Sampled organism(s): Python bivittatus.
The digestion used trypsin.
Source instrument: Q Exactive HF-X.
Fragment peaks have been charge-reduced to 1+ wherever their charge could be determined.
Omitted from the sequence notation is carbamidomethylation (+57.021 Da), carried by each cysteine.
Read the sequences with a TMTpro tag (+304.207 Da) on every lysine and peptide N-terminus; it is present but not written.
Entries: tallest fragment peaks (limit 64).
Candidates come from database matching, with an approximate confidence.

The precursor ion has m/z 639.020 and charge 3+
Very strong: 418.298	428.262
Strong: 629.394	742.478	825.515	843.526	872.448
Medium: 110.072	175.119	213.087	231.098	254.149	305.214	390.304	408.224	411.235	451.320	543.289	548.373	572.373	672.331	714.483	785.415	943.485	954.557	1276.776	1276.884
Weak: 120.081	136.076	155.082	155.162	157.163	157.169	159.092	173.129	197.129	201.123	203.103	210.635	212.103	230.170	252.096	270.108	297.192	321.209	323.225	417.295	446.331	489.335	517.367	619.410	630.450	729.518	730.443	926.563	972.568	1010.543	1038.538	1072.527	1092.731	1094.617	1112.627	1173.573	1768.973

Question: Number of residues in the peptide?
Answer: Its length is 16 residues.

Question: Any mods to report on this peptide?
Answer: No modification to report.

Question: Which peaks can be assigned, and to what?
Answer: int PG = 155.08, int SL-CO = 173.13, y1+ = 175.12, int SL = 201.12, int TE-CO = 203.10, int PGG = 212.10, int DP = 213.09, int TE = 231.10, int PGV = 254.15, int DPG = 270.11, intact tag = 305.21, a1+ = 390.30, y4-NH3+ = 411.24, b1+ = 418.30, y4+ = 428.26, y5+ = 543.29, b3+ = 572.37, b4+ = 629.39, y6+ = 672.33, a5+ = 714.48, b5+ = 742.48, y7+ = 785.42, b6-H2O+ = 825.52, b6+ = 843.53, y8+ = 872.45, y9+ = 943.49, b7-H2O+ = 954.56, b7+ = 972.57, y10+ = 1072.53, b9-H2O+ = 1112.63, y11+ = 1173.57

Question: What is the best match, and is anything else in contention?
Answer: LPGGLTEASLEDPGVR, 99%

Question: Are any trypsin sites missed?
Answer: No missed sites.

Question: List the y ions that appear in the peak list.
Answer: y1, y4, y5, y6, y7, y8, y9, y10 and y11.